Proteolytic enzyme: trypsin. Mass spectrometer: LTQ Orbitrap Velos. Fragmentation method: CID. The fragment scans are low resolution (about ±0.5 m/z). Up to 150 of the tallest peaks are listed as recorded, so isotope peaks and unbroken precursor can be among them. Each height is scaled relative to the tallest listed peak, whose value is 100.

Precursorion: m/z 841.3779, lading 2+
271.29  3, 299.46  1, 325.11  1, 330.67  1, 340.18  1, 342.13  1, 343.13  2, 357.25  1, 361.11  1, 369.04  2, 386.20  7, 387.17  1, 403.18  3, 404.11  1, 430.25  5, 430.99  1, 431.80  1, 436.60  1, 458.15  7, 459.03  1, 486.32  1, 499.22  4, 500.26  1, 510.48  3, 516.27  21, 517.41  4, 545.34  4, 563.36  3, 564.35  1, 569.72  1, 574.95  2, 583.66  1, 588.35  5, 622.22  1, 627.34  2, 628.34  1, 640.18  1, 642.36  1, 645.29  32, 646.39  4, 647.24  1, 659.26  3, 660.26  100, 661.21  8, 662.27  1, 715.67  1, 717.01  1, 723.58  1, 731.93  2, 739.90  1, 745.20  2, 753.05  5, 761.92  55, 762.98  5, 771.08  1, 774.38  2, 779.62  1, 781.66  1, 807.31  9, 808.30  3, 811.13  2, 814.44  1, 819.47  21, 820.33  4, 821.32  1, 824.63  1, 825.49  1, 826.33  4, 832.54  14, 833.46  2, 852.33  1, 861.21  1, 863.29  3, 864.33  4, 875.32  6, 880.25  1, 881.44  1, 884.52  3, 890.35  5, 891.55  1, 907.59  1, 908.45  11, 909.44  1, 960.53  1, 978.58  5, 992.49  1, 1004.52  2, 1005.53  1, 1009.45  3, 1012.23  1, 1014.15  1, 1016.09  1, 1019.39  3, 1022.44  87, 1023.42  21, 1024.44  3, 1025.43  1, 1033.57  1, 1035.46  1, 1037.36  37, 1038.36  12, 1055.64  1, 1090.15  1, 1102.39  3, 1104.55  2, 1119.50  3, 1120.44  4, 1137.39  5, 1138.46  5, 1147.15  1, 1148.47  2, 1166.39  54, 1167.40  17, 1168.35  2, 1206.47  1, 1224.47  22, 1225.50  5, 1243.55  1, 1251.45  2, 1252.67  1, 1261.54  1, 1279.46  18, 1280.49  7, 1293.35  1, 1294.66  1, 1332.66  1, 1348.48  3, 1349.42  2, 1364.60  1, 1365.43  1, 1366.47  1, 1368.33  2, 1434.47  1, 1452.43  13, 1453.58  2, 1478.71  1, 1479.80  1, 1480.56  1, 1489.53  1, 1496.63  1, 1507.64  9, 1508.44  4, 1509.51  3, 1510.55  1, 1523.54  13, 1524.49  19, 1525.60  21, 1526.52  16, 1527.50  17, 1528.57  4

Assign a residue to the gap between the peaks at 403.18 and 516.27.
Gap of 113.09 observed, consistent with residue mass 113.08 for leucine or isoleucine (L/I).

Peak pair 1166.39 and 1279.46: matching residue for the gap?
Observed difference: 113.07. Matching residue: leucine or isoleucine (L/I). Residue mass: 113.08.

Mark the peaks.
b3 660.26; y7 1022.44; b7 1166.39; b6 1037.36; y4 645.29; y9 1224.47; y3 516.27; y7 13C 1023.42; b8 1279.46; b7 13C 1167.40; parent-18^2+ 832.54; b6 13C 1038.36; b5 908.45; b4 807.31; b9 1507.64; b3 13C 661.21; b1 458.15; b8 13C 1280.49; y2-17 386.20; y6 875.32; y8 1137.39; y9 13C 1225.50; b5-18 890.35; a1 430.25; y3-17 499.22; y3 13C 517.41; y4 13C 646.39; b2 545.34; b9 13C 1508.44; y8-17 1120.44; y8-18 1119.50; b6-18 1019.39; b4 13C 808.30; a6 1009.45; y2 403.18; y5 774.38; b7-18 1148.47; b1 13C 459.03; y2-17 13C 387.17; y3-17 13C 500.26; b5 13C 909.44; y2 13C 404.11

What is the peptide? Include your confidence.
[+229.1629]-C[+125.0477]SDFTEEIC[+125.0477]R
Posterior probability: 0.99